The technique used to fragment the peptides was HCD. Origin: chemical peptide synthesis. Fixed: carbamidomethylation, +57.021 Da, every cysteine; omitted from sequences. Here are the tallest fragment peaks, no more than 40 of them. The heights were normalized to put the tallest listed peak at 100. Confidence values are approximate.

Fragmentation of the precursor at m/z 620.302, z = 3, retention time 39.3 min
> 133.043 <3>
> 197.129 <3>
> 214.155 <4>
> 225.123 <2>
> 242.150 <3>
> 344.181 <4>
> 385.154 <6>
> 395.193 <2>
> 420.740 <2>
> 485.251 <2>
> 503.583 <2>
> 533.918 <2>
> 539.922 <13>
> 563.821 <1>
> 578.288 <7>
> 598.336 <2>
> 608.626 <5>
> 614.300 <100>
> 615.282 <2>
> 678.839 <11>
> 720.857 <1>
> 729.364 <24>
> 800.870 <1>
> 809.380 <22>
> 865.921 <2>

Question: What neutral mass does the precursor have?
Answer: Subtract 1.00728 from the m/z and multiply the result by 3: 1857.884 Da.

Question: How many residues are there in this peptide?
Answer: Number of residues: 14.

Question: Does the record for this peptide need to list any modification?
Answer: None.

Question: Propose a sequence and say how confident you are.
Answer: QLCTDCQLNKLFYR [confident]

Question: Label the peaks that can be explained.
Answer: 133.043 (Imm-C(cam)), 214.155 (a2), 225.123 (b2-NH3), 242.150 (b2), 385.154 (b3-NH3), 420.740 (y6^2), 485.251 (y3), 539.922 (y12^3), 598.336 (y4), 614.300 (precursor-H2O^3), 678.839 (y10^2), 720.857 (y11-NH3^2), 729.364 (y11^2), 800.870 (y12-NH3^2), 809.380 (y12^2), 865.921 (y13^2)